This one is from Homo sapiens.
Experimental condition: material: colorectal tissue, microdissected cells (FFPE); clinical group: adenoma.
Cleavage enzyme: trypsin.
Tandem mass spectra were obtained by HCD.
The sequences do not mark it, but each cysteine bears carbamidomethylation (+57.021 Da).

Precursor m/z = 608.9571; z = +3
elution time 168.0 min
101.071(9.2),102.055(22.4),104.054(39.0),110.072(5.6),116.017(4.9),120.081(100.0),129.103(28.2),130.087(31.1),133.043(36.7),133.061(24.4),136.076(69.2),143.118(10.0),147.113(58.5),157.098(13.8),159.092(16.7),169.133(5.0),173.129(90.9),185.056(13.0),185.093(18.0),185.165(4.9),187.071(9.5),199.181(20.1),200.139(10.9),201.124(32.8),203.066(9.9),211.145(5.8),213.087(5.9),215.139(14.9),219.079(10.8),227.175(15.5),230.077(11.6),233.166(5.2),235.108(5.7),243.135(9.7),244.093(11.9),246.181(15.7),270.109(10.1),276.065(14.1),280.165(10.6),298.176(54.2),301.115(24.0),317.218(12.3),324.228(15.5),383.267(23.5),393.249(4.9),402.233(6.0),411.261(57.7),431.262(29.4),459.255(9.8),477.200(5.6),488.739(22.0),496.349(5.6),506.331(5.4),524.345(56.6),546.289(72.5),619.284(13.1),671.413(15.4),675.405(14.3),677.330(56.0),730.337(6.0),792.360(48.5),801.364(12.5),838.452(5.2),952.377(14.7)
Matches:
1. SPLIIFSDCDMN[+0.9840]NAVK	95%
Precursor error: +3.3 ppm
Cleavages seen: 12 of 15
Protein: 4-trimethylaminobutyraldehyde dehydrogenase (ALDH9A1, P49189)
Organism: Homo sapiens
Fragment assignments:
120.081  immonium F
546.289  y5
147.113  y1
411.261  b4
524.345  b5
677.330  y6
298.176  b3
792.360  y7
104.054  immonium M
133.043  immonium C(cam)
130.087  y1-NH3
431.262  y4
129.103  y1-H2O
301.115  int N[+0.9840]NA
383.267  a4
199.181  int LI-CO
185.093  b2
246.181  y2
227.175  int LI
324.228  int PLI
671.413  b6
276.065  int DC
157.098  a2
185.056  int SD-H2O
317.218  y3
230.077  int N[+0.9840]N
280.165  b3-H2O
203.066  int SD
211.145  int PL
235.108  int FS
496.349  a5
506.331  b5-H2O
393.249  b4-H2O